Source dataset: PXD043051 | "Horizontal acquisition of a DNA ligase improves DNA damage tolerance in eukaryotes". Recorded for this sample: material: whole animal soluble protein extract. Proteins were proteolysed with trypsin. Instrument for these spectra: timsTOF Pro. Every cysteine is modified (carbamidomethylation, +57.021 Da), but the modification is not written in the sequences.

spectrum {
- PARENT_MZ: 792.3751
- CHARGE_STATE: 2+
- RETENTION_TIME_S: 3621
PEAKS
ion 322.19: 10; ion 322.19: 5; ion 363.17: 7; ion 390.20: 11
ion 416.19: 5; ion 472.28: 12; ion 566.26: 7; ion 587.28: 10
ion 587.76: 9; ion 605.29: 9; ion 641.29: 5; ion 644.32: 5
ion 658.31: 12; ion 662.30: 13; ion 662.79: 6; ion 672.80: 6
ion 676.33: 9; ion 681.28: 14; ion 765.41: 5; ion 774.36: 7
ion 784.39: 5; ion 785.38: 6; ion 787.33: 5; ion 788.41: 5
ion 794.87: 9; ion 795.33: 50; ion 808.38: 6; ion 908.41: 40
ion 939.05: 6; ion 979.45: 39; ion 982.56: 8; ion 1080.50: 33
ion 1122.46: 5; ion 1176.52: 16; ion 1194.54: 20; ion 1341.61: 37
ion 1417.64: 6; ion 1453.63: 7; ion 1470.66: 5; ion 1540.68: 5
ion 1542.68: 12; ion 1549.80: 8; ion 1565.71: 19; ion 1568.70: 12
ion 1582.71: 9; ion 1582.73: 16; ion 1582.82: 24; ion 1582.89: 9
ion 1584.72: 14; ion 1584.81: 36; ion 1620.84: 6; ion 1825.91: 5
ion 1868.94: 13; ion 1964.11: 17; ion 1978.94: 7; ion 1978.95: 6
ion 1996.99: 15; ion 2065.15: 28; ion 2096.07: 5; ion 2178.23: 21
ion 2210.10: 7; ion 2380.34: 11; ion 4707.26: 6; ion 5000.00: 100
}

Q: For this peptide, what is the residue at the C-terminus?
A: Arginine, i.e. R.

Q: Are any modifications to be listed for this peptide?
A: None to report.

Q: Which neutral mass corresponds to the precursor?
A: 1582.736 Da, where the mass equals 2 times (m/z − 1.00728).

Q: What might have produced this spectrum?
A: IEFNTAINDEDFR - very high, 99%

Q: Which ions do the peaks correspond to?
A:
mz,ion
795.33,y6
908.41,y7
979.45,y8
1341.61,y11
1080.50,y9
1194.54,y10
1176.52,y10-H2O
681.28,y5
662.30,y11-H2O 2+
390.20,b3
587.28,b5-H2O
322.19,y2
605.29,b5
676.33,b6
566.26,y4
363.17,internal-FNT
1453.63,y12-NH3
662.79,y11-NH3 2+
1470.66,y12